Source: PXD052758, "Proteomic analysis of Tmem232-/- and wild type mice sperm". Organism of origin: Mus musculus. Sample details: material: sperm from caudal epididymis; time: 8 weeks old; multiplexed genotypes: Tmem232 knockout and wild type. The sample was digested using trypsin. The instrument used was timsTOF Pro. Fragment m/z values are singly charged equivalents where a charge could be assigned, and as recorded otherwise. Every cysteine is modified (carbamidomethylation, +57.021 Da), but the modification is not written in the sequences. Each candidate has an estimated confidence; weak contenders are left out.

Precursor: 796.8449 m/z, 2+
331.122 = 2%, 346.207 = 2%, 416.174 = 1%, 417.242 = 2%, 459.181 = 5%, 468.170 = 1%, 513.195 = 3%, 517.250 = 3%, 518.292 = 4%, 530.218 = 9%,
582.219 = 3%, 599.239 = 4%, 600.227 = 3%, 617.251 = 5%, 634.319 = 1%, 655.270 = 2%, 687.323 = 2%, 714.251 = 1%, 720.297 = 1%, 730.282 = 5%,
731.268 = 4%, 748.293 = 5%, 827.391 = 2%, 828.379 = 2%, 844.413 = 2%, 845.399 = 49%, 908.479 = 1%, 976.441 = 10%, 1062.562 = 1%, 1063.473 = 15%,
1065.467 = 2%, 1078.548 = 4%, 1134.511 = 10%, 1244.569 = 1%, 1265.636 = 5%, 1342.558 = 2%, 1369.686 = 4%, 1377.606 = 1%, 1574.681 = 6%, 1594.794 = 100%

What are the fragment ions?
346.207  y3
417.242  y4
518.292  y5
845.399  y8
976.441  y9
1063.473  y10
1134.511  y11
1377.606  y13
331.122  b3
459.181  b4
530.218  b5
617.251  b6
748.293  b7
827.391  y8-H2O
828.379  y8-NH3
1244.569  y12-H2O
513.195  b5-NH3
599.239  b6-H2O
600.227  b6-NH3
730.282  b7-H2O
731.268  b7-NH3
720.297  a7
416.174  internal TDQA

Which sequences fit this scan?
NTDQASMPDN[Deamidated]TAAQK (95%)